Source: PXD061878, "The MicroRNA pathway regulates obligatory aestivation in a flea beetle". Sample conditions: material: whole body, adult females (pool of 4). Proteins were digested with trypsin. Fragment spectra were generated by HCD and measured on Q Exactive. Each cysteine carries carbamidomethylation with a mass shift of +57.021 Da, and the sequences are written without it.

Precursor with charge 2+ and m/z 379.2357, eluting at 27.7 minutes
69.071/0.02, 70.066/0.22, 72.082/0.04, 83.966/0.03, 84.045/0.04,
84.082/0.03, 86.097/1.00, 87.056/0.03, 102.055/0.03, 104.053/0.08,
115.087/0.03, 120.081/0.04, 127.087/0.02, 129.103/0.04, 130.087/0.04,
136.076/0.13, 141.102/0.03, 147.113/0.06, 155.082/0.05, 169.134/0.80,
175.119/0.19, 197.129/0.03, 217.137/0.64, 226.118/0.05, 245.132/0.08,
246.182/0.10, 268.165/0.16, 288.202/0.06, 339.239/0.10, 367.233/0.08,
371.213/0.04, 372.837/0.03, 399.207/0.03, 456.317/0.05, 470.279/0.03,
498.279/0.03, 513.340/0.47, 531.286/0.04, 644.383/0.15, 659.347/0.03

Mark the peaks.
Imm-P at 70.066; Imm-V at 72.082; Imm-K-NH3 at 84.082; Imm-L/I at 86.097; Imm-M at 104.053; internal GP-CO at 127.087; y(1)-H2O at 129.103; y(1)-NH3 at 130.087; y(1) at 147.113; internal GP at 155.082; a(2) at 217.137; b(2) at 245.132; y(2) at 246.182; internal GPL at 268.165; internal GPLV at 367.233; a(4) at 371.213; b(4) at 399.207; y(4) at 456.317; y(5) at 513.340; y(6) at 644.383

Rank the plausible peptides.
LMGPLVK
Match confidence: 0.99
Close rivals: none

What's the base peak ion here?
The m/z 86.097 peak is Imm-L/I, meaning the immonium ion of leucine or isoleucine.

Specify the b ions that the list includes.
b2 and b4.

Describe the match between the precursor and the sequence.
The calculated m/z is 379.2357, so the error is +0.1 ppm.